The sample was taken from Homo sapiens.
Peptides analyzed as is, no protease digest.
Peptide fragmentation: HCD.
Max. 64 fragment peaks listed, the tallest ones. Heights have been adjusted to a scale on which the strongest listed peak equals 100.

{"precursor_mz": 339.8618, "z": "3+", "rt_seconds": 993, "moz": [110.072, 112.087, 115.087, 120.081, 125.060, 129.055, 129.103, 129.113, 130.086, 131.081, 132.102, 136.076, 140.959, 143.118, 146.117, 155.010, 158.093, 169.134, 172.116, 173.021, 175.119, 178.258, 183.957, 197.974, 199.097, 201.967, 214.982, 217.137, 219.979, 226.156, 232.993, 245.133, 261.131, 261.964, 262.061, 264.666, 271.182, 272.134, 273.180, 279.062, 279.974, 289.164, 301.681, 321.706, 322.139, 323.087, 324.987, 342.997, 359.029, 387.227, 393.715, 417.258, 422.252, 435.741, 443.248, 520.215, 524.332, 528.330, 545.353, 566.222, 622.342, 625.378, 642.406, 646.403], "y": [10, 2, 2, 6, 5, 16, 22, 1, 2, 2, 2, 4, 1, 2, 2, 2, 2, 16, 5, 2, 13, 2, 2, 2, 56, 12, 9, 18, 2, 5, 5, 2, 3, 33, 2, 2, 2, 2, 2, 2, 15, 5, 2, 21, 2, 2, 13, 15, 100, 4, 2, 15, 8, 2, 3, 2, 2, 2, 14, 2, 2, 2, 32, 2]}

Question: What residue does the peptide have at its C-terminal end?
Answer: Arginine [R].

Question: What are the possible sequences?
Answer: MLMPKKNR
How sure: high, 99%

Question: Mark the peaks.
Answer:
112.087 → Imm-R-NH3
129.113 → Imm-R
158.093 → y1-NH3
175.119 → y1
217.137 → a2
245.133 → b2
264.666 → y4-NH3(2+)
272.134 → y2-NH3
273.180 → y4(2+)
289.164 → y2
321.706 → y5(2+)
387.227 → y6(2+)
417.258 → y3
528.330 → y4-NH3
545.353 → y4
625.378 → y5-NH3
642.406 → y5

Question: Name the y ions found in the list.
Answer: y1, y2, y3, y4, y5 and y6.

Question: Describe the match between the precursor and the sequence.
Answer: Taking 339.8614 as the calculated m/z, the error equals +1.2 ppm.

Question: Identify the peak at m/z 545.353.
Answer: m/z 545.353, ion y4, the last 4 residues (KKNR), charge 1+.

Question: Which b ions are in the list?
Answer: b2.